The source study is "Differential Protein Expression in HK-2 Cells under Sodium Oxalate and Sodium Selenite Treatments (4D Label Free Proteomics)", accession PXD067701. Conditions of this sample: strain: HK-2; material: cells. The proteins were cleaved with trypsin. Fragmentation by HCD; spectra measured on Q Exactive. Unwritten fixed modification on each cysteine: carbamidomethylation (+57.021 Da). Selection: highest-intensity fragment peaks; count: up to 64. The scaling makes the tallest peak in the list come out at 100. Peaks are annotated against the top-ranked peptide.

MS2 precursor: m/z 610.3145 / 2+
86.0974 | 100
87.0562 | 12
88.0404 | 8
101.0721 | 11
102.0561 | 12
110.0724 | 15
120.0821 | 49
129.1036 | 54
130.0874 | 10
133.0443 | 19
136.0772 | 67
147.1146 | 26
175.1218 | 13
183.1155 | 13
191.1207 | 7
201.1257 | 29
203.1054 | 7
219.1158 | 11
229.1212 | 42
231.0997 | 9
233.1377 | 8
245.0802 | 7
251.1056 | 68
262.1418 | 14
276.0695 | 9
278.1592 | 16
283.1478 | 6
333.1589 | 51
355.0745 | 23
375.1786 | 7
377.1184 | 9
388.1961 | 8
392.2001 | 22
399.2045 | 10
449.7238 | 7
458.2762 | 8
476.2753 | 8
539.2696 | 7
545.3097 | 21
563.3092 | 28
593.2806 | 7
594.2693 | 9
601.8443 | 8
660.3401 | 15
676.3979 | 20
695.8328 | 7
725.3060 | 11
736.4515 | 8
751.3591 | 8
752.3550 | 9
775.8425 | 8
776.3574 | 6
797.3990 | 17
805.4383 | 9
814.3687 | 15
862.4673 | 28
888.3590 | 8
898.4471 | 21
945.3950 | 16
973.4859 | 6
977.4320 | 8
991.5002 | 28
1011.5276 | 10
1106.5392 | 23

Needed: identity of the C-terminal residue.
That is lysine (K).

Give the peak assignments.
y1 +K	147.11
y2 +D	262.14
y4 +TI	476.28
y5 +S	563.31
y6 +I	676.40
y7 +E	805.44
y8 +G	862.47
y9 +E	991.50
y10 +D	1106.54
b2 +LD	229.12
y1-H2O	129.10
y1-NH3	130.09
y5-H2O	545.31
y9-H2O	973.49
a2	201.13
immonium L/I	86.10
immonium D	88.04
immonium E	102.06

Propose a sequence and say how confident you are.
{"LDEGEISTIDK": 0.99}

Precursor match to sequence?
The theoretical value, m/z 610.3063, yields a relative error of +13.5 ppm.